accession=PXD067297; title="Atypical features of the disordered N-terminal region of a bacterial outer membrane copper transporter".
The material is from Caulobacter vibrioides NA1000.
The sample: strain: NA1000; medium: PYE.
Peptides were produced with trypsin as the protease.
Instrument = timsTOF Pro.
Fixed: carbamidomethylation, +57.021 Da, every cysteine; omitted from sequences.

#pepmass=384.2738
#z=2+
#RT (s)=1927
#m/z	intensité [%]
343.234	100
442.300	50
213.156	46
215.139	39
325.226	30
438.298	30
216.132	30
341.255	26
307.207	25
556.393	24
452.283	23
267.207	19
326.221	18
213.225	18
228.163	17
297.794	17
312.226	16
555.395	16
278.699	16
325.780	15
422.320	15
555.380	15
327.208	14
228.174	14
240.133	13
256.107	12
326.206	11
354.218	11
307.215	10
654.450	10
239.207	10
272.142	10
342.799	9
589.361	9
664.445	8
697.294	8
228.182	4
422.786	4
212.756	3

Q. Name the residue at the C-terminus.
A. That is valine (V).

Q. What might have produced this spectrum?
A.
* IVLVKPV, secure

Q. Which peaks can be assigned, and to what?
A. y2 215.139, y3 343.234, y4 442.300, y5 555.380, y6 654.450, b2 213.156, y3-NH3 326.206, VLV internal 312.226, LVK internal 341.255

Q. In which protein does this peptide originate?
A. Tyrosine--tRNA ligase (tyrS, B8GWL9), residues 413 to 419.

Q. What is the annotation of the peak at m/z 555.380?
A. m/z 555.380 is identified as y5, representing the last 5 residues (LVKPV), charge 1+.

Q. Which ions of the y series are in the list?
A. y2, y3, y4, y5 and y6.

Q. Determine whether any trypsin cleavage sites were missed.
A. It has none.